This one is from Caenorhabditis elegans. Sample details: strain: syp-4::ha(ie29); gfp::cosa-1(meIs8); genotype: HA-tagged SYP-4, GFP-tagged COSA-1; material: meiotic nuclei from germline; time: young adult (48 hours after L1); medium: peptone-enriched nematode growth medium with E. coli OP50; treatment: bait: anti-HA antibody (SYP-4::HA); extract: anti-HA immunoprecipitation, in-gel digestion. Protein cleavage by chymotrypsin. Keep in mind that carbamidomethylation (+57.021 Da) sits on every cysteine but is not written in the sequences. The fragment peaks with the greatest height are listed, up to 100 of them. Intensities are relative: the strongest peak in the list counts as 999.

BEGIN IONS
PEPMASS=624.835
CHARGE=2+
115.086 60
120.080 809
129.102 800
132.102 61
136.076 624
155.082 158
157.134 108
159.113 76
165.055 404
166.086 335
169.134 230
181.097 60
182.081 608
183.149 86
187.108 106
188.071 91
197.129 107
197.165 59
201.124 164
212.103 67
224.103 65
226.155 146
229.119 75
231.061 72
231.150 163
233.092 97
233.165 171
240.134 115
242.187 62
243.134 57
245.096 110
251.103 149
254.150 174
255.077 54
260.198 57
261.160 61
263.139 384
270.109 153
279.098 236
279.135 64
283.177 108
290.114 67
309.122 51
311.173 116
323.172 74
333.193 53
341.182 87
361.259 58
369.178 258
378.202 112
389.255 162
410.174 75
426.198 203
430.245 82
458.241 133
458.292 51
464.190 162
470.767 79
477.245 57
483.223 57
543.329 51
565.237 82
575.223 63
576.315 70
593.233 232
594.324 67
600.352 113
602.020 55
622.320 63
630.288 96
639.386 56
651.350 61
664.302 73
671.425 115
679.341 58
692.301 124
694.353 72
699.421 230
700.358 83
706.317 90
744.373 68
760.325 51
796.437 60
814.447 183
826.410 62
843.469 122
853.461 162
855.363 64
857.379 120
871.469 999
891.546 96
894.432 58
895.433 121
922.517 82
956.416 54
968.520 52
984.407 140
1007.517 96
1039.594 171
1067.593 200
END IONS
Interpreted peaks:
| m/z | ion |
|---|---|
| 182.081 | y1 +Y |
| 378.202 | y3 +PV |
| 242.187 | b2 +KI |
| 389.255 | b3 +F |
| 543.329 | b5 +GP |
| 600.352 | b6 +G |
| 699.421 | b7 +V |
| 814.447 | b8 +D |
| 871.469 | b9 +G |
| 968.520 | b10 +P |
| 1067.593 | b11 +V |
| 263.139 | y2-H2O |
| 796.437 | b8-H2O |
| 853.461 | b9-H2O |
| 361.259 | a3 |
| 671.425 | a7 |
| 843.469 | a9 |
| 1039.594 | a11 |
| 212.103 | internal GPG |
| 254.150 | internal PGV |
| 270.109 | internal DGP |
| 311.173 | internal GPGV |
| 369.178 | internal PGVD |
| 426.198 | internal PGVDG |
| 120.080 | immonium F |
| 136.076 | immonium Y |
Candidates, best first:
  KIFGPGVDGPVY, probability 0.99
Chemical formula: C60H89N13O16 | Monoisotopic mass: 1247.6550 Da | Bond coverage: 9 of 11 | Precursor neutral mass: 1247.655 Da | Order taken from the database: K1-I2, G4-P5